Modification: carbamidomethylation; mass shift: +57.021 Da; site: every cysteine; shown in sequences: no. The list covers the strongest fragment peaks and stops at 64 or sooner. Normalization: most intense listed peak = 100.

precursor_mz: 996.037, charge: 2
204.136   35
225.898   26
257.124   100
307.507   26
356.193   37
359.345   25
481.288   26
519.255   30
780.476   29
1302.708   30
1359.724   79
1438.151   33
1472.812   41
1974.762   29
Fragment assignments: {"204.136": "y2", "257.124": "b3", "356.193": "b4", "519.255": "b5", "1302.708": "y13", "1359.724": "y14", "1472.812": "y15"}
Candidate peptides:
1) GAQVYLGSAELAAVCALLGK (90%)
Chemical formula: C88H147N23O27S
Monoisotopic mass: 1990.0557 Da
Backbone bonds with an ion: 6 of 19
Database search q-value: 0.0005
Protein: Aconitate hydratase B (acnB, A0ABT6EV54)
Precursor neutral mass: 1990.059 Da

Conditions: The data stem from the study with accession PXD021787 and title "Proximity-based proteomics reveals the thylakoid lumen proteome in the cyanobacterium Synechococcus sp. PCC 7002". Organisms in this study: Synechococcus sp. and Picosynechococcus sp. PCC 7002. Experimental condition: strain: PCC 7002; material: cells; medium: A+ medium, 37 °C, continuous light; treatment: biotin-phenol 2.5 mM 30 min then H2O2 10 mM 1 min (APEX2 labelling); extract: streptavidin enrichment of biotinylated proteins, on-bead trypsin digest. Protein digestion was performed with trypsin. Recorded on Q Exactive HF-X. Peaks come from MaxQuant's processed lists, in which most multiply charged fragments are given as 1+.